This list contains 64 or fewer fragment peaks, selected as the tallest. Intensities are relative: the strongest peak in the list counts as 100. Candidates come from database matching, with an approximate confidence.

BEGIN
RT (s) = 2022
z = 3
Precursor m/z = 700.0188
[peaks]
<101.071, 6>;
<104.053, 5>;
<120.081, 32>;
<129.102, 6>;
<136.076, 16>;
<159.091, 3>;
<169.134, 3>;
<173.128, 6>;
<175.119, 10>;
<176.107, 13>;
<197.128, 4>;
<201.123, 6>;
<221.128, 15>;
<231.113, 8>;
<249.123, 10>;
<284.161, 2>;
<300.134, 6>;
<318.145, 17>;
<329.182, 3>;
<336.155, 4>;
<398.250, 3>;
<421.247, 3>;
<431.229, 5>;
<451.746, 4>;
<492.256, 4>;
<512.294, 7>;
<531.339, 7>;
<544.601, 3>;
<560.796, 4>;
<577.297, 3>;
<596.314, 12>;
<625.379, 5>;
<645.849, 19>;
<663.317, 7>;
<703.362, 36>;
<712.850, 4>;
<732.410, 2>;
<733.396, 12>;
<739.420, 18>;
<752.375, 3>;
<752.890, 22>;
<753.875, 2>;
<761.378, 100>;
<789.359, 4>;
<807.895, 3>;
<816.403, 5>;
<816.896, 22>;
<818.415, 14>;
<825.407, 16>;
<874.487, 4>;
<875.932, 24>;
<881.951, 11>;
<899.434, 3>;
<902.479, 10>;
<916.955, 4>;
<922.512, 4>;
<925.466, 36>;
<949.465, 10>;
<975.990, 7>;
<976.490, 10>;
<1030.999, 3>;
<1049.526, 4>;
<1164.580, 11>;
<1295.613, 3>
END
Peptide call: FTSLQPVMQFADSDSLRR - 99%
Modifications: none; Error: +1.5 ppm; Share of listed intensity explained: 57%; Bonds covered: 10 of 17; Source protein: oligopeptidase A (Amuc_2167, B2UPU6); Residues: 222-239; Residues whose order the peaks leave open: M8-D12, S13-D14, S15-R17
Explained peaks: y1 175.119 | y4 531.339 | y6 733.396 | y11^2 663.317 | y12^2 712.850 | y13^2 761.378 | y14^2 825.407 | y15^2 881.951 | y16^2 925.466 | y17^2 975.990 | b2 249.123 | b3 336.155 | b5 577.297 | y13-H2O^2 752.375 | y14-H2O^2 816.403 | y14-NH3^2 816.896 | y16-NH3^2 916.955 | b2-H2O 231.113 | b3-H2O 318.145 | b4-H2O 431.229 | a2 221.128 | prec^2 1049.526 | internal-PV-CO 169.134 | internal-SL-CO 173.128 | internal-PV 197.128 | internal-SL 201.123 | internal-SLQ 329.182 | immonium Q 101.071 | immonium M 104.053 | immonium F 120.081 | y17^2 isotope 976.490
Looks chimeric with: RLQNLNYFDMVDVAQVGSTRPGYR [z=4] - b3 398.250 | y4 492.256 | b4 512.294 | b5 625.379 | b6 739.420 | b7 902.479 | b9 1164.580 | b10 1295.613

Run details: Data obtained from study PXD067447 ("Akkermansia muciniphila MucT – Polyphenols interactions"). Sample species: Akkermansia muciniphila ATCC BAA-835. Digestion: trypsin. How were the spectra acquired? On Orbitrap Exploris 480, using HCD.